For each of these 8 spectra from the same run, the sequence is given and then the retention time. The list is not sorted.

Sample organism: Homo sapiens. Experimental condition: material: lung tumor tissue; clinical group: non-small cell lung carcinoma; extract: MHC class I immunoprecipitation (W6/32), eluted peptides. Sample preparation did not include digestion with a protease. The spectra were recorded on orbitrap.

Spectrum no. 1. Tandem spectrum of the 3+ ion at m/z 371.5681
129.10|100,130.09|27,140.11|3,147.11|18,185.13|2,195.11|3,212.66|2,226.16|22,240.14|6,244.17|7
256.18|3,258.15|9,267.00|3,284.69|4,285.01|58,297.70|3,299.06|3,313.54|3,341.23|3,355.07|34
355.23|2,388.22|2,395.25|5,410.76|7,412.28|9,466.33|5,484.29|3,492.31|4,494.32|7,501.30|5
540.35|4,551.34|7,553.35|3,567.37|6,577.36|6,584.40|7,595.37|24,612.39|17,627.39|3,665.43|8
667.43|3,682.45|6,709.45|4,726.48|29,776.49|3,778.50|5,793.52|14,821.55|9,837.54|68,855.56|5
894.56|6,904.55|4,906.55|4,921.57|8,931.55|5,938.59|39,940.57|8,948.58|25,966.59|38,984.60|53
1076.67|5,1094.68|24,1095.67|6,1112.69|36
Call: RVRVTPKEK
Conf.: secure
What each peak is: {"129.10": "y1-H2O", "130.09": "y1-NH3", "147.11": "y1", "256.18": "b2", "258.15": "y2-H2O", "297.70": "b5-H2O^2", "355.23": "b6^2", "395.25": "b3-NH3", "410.76": "b7-NH3^2", "412.28": "b3", "494.32": "b4-NH3", "501.30": "y4", "595.37": "b5-NH3", "709.45": "b6", "837.54": "b7", "938.59": "a8", "948.58": "b8-H2O", "966.59": "b8", "1112.69": "precursor"}
Retention time: 12.9 min

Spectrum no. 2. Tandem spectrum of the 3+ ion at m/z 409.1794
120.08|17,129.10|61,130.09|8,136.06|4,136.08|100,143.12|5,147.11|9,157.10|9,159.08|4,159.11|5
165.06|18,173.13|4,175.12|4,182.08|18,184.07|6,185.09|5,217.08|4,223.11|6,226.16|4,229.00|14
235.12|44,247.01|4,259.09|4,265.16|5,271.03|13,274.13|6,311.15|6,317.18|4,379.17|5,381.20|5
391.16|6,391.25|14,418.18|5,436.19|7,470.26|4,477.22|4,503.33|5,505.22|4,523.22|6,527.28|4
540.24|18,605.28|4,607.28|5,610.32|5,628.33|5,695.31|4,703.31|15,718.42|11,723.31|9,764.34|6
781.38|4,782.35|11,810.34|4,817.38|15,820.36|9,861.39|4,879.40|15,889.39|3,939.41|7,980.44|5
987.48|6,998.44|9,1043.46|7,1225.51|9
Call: HPSGGSYRDSY
Conf.: secure
What each peak is: {"136.08": "immonium Y", "182.08": "y1", "235.12": "b2", "379.17": "b4", "418.18": "b5-H2O", "436.19": "b5", "505.22": "b6-H2O", "523.22": "b6", "540.24": "y4", "703.31": "y5", "939.41": "b9-H2O"}
Retention time: 23.5 min

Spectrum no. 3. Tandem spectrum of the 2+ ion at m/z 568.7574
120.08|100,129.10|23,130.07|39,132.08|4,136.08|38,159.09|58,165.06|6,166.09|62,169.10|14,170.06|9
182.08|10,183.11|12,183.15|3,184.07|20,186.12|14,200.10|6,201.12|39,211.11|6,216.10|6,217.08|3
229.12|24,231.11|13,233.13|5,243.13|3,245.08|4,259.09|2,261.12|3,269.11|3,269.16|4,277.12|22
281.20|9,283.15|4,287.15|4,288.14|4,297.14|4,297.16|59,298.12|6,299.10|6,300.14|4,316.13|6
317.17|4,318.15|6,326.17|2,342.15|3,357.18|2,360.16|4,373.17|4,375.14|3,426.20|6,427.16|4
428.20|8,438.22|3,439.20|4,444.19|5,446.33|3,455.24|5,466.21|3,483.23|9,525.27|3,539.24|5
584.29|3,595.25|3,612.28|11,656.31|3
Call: EVMPAQWEF
Conf.: probable
What each peak is: {"120.08": "immonium F", "159.09": "immonium W", "166.09": "y1", "169.10": "int(PA)", "200.10": "int(AQ)", "201.12": "a2", "211.11": "b2-H2O", "229.12": "b2", "277.12": "y2-H2O", "288.14": "int(WE-CO)", "297.16": "int(PAQ)", "298.12": "int(WE-H2O)", "300.14": "int(MPA)", "316.13": "int(WE)", "342.15": "b3-H2O", "360.16": "b3", "428.20": "int(MPAQ)", "439.20": "b4-H2O", "444.19": "int(QWE)", "483.23": "int(PAQW)", "612.28": "int(PAQWE)", "656.31": "b6"}
Retention time: 112.0 min

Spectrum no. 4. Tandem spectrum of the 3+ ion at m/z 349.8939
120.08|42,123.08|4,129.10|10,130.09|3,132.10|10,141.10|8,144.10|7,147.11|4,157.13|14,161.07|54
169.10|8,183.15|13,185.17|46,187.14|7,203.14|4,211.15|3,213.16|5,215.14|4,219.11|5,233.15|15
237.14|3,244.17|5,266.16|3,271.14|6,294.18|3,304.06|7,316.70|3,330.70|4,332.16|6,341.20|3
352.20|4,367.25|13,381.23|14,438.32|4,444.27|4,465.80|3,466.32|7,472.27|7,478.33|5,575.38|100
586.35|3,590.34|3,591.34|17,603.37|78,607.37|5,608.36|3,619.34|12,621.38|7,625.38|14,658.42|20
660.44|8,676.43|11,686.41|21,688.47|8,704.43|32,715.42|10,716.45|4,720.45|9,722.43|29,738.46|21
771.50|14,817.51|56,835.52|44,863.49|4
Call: VLPIRVHTI
Conf.: secure
What each peak is: {"132.10": "y1", "185.17": "a2", "213.16": "b2", "215.14": "y2-H2O", "233.15": "y2", "352.20": "y3-H2O", "367.25": "int(PIR)", "465.80": "y8-H2O^2", "466.32": "int(PIRV)", "603.37": "int(PIRVH)", "607.37": "y5-H2O", "608.36": "y5-NH3", "625.38": "y5", "720.45": "y6-H2O", "738.46": "y6", "817.51": "y7-H2O", "835.52": "y7"}
Retention time: 76.2 min

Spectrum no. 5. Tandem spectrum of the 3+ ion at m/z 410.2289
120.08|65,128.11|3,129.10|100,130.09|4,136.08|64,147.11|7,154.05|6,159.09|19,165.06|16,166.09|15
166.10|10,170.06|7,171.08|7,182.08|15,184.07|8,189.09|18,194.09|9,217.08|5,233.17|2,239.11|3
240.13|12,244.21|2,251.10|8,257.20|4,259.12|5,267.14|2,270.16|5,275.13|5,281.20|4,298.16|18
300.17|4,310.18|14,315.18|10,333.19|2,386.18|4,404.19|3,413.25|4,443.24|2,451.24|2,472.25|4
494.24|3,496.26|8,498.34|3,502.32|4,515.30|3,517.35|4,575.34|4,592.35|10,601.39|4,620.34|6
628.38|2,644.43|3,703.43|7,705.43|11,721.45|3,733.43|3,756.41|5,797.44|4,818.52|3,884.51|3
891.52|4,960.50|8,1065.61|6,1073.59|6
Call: SEKKFLWKY
Conf.: secure
What each peak is: {"120.08": "immonium F", "136.08": "immonium Y", "159.09": "immonium W", "182.08": "y1", "189.09": "a2", "217.08": "b2", "310.18": "y2", "496.26": "y3", "515.30": "b8-H2O^2", "517.35": "int(KKFL)", "575.34": "int(KFLW)", "592.35": "a5", "620.34": "b5", "705.43": "a6", "733.43": "b6", "756.41": "y5", "884.51": "y6"}
Retention time: 72.9 min

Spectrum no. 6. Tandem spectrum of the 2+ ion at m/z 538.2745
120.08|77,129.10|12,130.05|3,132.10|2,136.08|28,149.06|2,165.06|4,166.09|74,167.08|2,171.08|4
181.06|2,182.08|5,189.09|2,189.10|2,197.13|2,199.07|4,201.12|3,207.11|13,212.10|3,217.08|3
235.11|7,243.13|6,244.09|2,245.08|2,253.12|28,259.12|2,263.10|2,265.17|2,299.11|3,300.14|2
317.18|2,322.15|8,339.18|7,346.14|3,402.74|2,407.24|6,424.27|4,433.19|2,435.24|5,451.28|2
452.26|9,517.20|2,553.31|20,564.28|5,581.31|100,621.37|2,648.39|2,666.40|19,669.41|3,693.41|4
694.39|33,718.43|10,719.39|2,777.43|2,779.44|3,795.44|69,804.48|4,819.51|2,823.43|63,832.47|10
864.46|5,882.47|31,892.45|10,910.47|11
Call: [Gln->pyro-Glu]-QARIEIESF
Conf.: secure
What each peak is: {"120.08": "immonium F", "166.09": "y1", "189.09": "int(ES-CO)", "199.07": "int(ES-H2O)", "217.08": "int(ES)", "235.11": "y2-H2O", "243.13": "int(IE)", "253.12": "y2", "322.15": "b3-NH3", "339.18": "b3", "424.27": "a4", "435.24": "b4-NH3", "452.26": "b4", "553.31": "a5", "564.28": "b5-NH3", "581.31": "b5", "666.40": "a6", "694.39": "b6", "795.44": "a7", "823.43": "b7", "882.47": "a8", "892.45": "b8-H2O", "910.47": "b8"}
Retention time: 97.8 min

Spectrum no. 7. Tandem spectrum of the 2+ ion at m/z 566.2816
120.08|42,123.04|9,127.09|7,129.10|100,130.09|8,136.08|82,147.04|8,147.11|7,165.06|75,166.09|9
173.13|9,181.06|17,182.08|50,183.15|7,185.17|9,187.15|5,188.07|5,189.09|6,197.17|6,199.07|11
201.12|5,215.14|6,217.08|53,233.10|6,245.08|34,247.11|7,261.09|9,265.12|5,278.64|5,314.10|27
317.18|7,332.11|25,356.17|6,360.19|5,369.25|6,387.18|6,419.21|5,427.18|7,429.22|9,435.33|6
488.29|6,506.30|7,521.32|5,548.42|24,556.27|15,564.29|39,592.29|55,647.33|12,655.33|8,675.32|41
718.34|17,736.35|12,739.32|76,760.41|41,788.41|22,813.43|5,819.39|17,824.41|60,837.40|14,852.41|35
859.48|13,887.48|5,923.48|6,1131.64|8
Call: DESIKYTIY
Conf.: secure
What each peak is: {"136.08": "immonium Y", "182.08": "y1", "217.08": "a2", "245.08": "b2", "278.64": "b5-NH3^2", "314.10": "b3-H2O", "332.11": "b3", "419.21": "b7^2", "427.18": "b4-H2O", "506.30": "int(IKYT)", "556.27": "b5-NH3", "718.34": "b6-H2O", "736.35": "b6", "819.39": "b7-H2O", "837.40": "b7"}
Retention time: 74.3 min

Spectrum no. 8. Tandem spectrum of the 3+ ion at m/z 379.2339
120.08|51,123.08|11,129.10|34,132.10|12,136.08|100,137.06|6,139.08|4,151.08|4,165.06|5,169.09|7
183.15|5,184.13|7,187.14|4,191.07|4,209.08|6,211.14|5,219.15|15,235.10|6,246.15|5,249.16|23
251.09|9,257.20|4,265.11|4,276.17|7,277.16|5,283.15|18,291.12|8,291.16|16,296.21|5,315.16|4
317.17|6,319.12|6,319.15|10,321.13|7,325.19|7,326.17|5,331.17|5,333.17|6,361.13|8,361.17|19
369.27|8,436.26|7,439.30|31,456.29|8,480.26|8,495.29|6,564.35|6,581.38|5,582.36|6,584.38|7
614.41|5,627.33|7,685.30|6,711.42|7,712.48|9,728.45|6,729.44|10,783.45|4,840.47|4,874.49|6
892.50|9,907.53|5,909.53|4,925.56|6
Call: IYFKKPLNI
Conf.: secure
What each peak is: {"120.08": "immonium F", "132.10": "y1", "136.08": "immonium Y", "246.15": "y2", "249.16": "a2", "277.16": "b2", "325.19": "int(PLN)", "456.29": "y4", "584.38": "y5", "712.48": "y6"}
Retention time: 84.4 min